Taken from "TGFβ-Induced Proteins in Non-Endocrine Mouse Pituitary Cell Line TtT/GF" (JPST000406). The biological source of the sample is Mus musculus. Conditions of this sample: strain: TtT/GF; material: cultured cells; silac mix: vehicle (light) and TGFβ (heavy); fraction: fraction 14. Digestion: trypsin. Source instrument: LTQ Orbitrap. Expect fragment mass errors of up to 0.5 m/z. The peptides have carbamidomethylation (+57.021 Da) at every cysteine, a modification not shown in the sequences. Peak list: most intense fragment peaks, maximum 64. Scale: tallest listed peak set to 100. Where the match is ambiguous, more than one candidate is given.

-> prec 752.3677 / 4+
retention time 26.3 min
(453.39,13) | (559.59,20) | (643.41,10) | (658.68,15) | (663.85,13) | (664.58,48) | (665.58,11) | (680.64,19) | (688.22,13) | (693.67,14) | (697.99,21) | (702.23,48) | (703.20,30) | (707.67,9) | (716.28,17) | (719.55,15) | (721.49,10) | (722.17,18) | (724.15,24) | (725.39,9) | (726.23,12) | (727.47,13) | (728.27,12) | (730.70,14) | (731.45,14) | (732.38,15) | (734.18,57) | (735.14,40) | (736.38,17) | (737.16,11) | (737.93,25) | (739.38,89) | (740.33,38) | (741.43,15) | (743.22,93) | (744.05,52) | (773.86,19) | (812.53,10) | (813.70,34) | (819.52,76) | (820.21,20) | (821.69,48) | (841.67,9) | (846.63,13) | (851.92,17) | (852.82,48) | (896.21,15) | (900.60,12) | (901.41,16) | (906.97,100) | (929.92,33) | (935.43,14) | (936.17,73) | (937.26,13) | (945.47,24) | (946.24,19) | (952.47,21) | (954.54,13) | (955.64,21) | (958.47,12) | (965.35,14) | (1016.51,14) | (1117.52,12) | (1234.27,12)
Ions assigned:
906.97 y25³⁺
819.52 y23³⁺
936.17 y26³⁺
664.58 y18³⁺
821.69 y14²⁺
852.82 y24³⁺
945.47 b19²⁺
901.41 b9
896.21 b18²⁺
1016.51 b10
954.54 y8
688.22 b6
1234.27 b24²⁺
1117.52 y9
Putative peptide: NSSYVHGGVDASGK(+6.02)PQEAVYGQNDIHHK(+6.02) (99%)
Molecular formula: C116[13C]12H192N40O44
Bonds covered: 12 of 27
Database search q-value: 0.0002
Taxon: Mus musculus
Observed mass: 3005.442 Da